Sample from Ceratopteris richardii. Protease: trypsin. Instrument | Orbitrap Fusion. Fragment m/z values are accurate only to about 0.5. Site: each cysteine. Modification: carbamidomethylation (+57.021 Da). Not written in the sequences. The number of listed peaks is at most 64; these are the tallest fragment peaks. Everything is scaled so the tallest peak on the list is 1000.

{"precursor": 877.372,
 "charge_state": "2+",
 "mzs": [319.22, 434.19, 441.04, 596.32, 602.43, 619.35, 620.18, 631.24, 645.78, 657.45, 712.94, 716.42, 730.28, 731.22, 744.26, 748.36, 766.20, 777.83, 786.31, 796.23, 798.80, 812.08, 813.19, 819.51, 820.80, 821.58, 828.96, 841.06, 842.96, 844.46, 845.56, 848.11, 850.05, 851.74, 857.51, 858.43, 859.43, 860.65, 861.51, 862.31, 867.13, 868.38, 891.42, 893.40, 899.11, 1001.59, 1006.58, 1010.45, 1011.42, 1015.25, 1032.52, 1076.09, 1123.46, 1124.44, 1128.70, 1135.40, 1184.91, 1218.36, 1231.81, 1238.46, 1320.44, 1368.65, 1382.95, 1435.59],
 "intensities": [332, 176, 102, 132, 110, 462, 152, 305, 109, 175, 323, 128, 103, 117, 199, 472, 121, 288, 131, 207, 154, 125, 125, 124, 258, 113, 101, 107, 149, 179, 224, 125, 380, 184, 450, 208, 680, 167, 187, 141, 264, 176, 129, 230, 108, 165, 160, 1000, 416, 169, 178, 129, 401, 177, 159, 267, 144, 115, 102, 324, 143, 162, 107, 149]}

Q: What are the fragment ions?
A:
319.22  y3 +SGR
434.19  y4 +D
619.35  y6 +NA
748.36  y7 +E
1010.45  y9 +MM
1123.46  y10 +L
1238.46  y11 +D
712.94  y13 2+ +GE
820.80  y15 2+ +SE
631.24  b6
744.26  b7 +L
1006.58  b9 +MM
1135.40  b10 +E
1320.44  b12 +NA
1435.59  b13 +D
730.28  y7-H2O
731.22  y7-NH3
857.51  b8-H2O
716.42  a7
868.38  precursor-H2O 2+
620.18  y6 iso1
858.43  b8-H2O iso1
1011.42  y9 iso1
1124.44  y10 iso1

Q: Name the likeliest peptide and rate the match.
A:
1) ISEGEDLMMENADSGR | almost certain, 99%

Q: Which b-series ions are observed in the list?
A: b6, b7, b9, b10, b12 and b13.

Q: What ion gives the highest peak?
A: m/z 1010.45 represents y9, namely the last 9 residues (MMENADSGR), charge 1+.

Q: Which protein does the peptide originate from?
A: Uncharacterized protein (KP509_21G006000, A0A8T2S7F3), residues 112 to 127.